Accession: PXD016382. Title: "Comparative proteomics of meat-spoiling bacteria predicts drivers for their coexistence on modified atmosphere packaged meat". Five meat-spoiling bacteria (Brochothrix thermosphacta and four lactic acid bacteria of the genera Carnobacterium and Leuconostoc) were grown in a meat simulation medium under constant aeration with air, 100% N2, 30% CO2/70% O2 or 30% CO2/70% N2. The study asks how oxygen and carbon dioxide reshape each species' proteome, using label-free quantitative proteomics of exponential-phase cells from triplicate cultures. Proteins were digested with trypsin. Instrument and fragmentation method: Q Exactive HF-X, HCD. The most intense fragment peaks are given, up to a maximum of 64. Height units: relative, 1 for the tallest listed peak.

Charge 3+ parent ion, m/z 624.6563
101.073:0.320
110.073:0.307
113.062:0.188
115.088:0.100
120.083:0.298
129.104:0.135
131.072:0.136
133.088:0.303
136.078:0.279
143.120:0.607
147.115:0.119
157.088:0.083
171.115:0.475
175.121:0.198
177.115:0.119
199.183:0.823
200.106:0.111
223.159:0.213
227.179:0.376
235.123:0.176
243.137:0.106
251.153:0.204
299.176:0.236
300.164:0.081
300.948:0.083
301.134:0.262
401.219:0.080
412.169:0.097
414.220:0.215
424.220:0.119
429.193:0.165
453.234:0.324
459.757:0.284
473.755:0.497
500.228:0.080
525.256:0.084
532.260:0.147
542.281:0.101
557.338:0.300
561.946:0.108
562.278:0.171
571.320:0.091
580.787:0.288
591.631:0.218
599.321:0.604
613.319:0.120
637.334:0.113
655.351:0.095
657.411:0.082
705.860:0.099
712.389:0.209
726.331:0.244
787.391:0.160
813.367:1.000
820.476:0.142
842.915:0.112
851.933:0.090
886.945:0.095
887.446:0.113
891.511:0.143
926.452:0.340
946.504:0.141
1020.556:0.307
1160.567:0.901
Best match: VAQYHIPHISTGDMFR 0.99
Mods: none | Elemental formula: C84H126N24O23S | Theoretical neutral mass: 1870.9148 Da | Mass error: +17.2 ppm | Share of listed intensity explained: 62% | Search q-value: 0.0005 | Measured neutral mass: 1870.947 Da | Order taken from the database: T11-D13, M14-F15
Fragment matches: 813.367 (y7), 1160.567 (y10), 143.120 (a2), 473.755 (b8 2+), 171.115 (b2), 926.452 (y8), 453.234 (y3), 101.073 (imm Q), 110.073 (imm H), 120.083 (imm F), 580.787 (y10 2+), 136.078 (imm Y), 301.134 (int(YH)), 726.331 (y6), 299.176 (b3), 591.631 (y15 3+), 414.220 (int(YHI)), 223.159 (int(HI-CO)), 712.389 (b6), 251.153 (int(HI)), 175.121 (y1), 235.123 (int(PH)), 429.193 (int(QYH)), 787.391 (y13 2+), 532.260 (y9 2+), 946.504 (b8), 637.334 (y11 2+), 887.446 (y15 2+ isotope), 842.915 (y14-NH3 2+), 200.106 (int(AQ)), 542.281 (int(QYHI)), 705.860 (y12 2+), 886.945 (y15 2+), 500.228 (int(AQYH))